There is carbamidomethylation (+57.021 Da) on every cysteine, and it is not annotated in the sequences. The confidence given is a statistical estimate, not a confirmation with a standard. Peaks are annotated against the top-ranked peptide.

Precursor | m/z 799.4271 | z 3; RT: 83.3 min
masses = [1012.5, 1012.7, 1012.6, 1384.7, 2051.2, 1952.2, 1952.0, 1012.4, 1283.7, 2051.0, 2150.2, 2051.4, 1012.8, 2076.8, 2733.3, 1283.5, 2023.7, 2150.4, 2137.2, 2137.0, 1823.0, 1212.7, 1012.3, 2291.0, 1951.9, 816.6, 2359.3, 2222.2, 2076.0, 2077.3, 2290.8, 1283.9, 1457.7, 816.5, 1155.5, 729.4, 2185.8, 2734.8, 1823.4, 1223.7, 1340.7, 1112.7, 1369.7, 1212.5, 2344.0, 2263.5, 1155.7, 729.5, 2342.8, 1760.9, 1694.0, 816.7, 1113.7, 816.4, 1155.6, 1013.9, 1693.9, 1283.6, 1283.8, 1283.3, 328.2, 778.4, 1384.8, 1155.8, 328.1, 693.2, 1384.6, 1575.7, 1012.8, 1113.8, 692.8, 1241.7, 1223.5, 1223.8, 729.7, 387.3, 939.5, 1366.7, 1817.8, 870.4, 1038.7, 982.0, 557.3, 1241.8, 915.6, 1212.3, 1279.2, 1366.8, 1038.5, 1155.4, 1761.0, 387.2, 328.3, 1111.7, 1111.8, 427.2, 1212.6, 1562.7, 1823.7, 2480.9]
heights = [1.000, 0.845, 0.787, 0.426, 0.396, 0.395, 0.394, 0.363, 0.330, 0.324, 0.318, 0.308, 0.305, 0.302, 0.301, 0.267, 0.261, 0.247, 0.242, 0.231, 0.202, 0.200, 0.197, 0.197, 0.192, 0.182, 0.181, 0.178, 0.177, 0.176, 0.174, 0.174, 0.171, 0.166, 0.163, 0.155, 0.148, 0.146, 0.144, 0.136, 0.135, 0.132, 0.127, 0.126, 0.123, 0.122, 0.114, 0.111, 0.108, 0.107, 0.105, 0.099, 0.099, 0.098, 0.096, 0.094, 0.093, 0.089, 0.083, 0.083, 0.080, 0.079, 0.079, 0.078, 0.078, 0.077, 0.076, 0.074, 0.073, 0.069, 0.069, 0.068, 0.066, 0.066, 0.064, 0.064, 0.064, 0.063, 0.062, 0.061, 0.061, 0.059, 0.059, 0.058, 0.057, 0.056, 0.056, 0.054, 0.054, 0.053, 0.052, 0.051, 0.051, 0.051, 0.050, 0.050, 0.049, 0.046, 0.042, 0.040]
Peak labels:
328.2  b3
387.3  y3
427.2  b4
557.3  y10++
693.2  b14++
729.4  y6
816.6  y7
870.4  b8
915.6  y8
939.5  b9-H2O
1012.5  y9
1038.7  b10-H2O
1111.7  b22++
1155.5  b11
1212.7  b12
1223.7  y12-H2O
1241.7  y12
1283.7  b13
1340.7  y13
1366.7  b14-H2O
1384.7  b14
1562.7  b16-H2O
1694.0  y17-H2O
1823.0  y18-H2O
2222.2  b22
Hits:
- VEVVEENASVVGATPVSNDLIVR (confident, 99%)
Theoretical neutral mass: 2395.2595 Da
Precursor mass error: +0.0 ppm
Matched intensity: 25%
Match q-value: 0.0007
Source protein: Dihydrolipoamide acetyltransferase component of pyruvate dehydrogenase complex (pdhC, A0AAE2JT52)
Residues whose order the peaks leave open: V1-V3, E5-A8, S9-V10, N18-L20, I21-V22

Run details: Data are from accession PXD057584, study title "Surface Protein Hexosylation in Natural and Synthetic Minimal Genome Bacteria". Species listed for the study: Mycoplasmoides genitalium G37 and Mycoplasma mycoides subsp. capri str. GM12. Recorded for this sample: strain: JCVI-Syn3A; material: membrane-enriched cell fraction; genotype: synthetic minimal genome; medium: SP4 medium with 3 mg/mL maltose; time: stationary phase; extract: trypsin/Lys-C digest, C18 cleanup. Proteolytic enzyme: trypsin. Data acquired on LTQ Orbitrap Velos Pro. Fragment tolerance: 0.5 m/z.